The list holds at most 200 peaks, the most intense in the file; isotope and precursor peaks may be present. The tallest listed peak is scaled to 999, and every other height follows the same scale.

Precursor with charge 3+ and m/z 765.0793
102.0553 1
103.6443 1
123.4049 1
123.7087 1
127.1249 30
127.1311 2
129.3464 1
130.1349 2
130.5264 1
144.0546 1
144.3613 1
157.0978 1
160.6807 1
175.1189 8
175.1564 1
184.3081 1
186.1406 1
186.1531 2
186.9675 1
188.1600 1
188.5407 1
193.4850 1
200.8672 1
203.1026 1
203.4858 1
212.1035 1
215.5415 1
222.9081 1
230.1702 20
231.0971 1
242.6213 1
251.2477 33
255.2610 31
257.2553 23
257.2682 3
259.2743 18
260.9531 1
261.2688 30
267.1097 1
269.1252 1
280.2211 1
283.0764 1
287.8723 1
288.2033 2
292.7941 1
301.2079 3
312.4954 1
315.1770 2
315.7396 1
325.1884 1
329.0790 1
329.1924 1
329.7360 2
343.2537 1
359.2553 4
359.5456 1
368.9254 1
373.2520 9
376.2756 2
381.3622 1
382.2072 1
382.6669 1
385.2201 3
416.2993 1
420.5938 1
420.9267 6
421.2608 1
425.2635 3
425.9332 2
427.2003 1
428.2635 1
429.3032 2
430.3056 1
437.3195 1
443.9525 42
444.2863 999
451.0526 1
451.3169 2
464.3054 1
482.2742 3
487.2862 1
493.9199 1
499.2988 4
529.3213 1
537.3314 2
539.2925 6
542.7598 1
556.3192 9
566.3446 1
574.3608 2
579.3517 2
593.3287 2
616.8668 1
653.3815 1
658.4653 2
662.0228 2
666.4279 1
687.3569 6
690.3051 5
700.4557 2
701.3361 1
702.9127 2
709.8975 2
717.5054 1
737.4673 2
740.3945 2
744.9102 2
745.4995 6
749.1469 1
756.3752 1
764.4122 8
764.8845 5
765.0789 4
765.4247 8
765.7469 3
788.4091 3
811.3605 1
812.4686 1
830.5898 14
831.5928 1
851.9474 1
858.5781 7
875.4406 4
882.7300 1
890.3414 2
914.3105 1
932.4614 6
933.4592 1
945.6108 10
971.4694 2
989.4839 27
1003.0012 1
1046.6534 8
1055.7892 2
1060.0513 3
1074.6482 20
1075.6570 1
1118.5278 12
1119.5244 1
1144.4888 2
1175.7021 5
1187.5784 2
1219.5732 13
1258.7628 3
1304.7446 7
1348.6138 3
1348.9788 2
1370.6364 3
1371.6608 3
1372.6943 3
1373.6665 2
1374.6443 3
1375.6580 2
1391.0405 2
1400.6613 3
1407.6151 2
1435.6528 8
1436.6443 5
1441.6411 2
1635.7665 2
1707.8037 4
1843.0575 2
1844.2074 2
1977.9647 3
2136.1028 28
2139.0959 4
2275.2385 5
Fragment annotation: {"175.1189": "y1 +R", "288.2033": "y2 +L", "499.2988": "y4 +PN", "556.3192": "y5 +G", "687.3569": "y6 +M", "788.4091": "y7 +T", "875.4406": "y8 +S", "932.4614": "y9 +G", "989.4839": "y10 +G", "1118.5278": "y11 +E", "1219.5732": "y12 +T", "1348.6138": "y13 +E", "1435.6528": "y14 +S", "1635.7665": "y16 +SI", "658.4653": "b2 +[TMT6plex]-K[TMT6plex]A", "329.7360": "b2++", "745.4995": "b3 +S", "373.2520": "b3++", "858.5781": "b4 +I", "945.6108": "b5 +S", "1074.6482": "b6 +E", "1175.7021": "b7 +T", "1304.7446": "b8 +E", "709.8975": "b10++ +GG", "1060.0513": "b17++", "385.2201": "y3-NH3", "482.2742": "y4-NH3", "539.2925": "y5-NH3", "971.4694": "y10-H2O", "464.3054": "b5-H2O++", "529.3213": "b6-NH3++", "579.3517": "b7-H2O++", "744.9102": "b11-NH3++", "717.5054": "a3", "830.5898": "a4", "765.0789": "p+++", "102.0553": "Imm-E", "230.1702": "whole tag", "127.1249": "reporter ion", "127.1311": "reporter ion", "130.1349": "reporter ion", "831.5928": "a4 iso1", "933.4592": "y9 iso1", "1075.6570": "b6 iso1", "1119.5244": "y11 iso1", "1436.6443": "y14 iso1"}
Peptide call: [TMT6plex]-K[TMT6plex]ASISETEGGSTMGPNLR [60%]

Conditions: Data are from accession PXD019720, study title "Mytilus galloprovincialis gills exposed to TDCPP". The sample comes from Mytilus galloprovincialis. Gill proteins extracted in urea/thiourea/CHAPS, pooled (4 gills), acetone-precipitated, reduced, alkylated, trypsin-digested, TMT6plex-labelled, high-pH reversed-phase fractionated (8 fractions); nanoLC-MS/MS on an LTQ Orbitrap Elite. Sample details: run type: fraction series; material: gills; mixed conditions: control, solvent control (acetone) and TDCPP 10 µg/L at 7 and 28 days; extract: high pH reversed-phase peptide fraction; fraction: fraction 5. Peptides were produced with trypsin as the protease. Recorded on LTQ Orbitrap Elite.